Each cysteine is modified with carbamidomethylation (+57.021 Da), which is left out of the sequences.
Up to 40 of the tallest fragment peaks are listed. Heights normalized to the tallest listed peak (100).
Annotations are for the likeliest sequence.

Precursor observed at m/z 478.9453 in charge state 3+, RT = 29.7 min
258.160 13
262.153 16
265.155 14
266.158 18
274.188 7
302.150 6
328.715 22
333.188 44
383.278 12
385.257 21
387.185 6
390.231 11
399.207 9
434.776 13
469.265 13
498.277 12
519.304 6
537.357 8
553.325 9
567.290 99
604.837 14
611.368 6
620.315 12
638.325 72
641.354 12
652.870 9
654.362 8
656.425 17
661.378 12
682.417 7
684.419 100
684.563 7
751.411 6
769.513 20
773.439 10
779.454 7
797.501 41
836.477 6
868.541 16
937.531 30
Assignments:
b6	684.419
y5	567.290
y6	638.325
y3	333.188
b7	797.501
a7	769.513
a6	656.425
y2	262.153
b8	868.541
y11++	604.837
b8++	434.776
y12++	661.378
b3	383.278
y6-H2O	620.315
y12-NH3++	652.870
b5	537.357
y7	751.411
PGF internal	302.150
Best match: LLRPGFLASFASR
Chance of being right: 0.99
Modifications: none
Elemental formula: C67H107N19O16
Calculated monoisotopic mass: 1433.8143 Da
Share of listed intensity explained: 67%
Cleavages seen: 9 of 12
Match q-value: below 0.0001
Organism: Myxococcus xanthus

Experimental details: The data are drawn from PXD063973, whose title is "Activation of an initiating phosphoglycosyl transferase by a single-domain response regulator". The sample comes from Myxococcus xanthus DK 1622. Conditions of this sample: strain: DK1622 background; material: cells. Enzymatic digestion was performed using trypsin. Fragmentation: HCD; instrument: Orbitrap Exploris 480.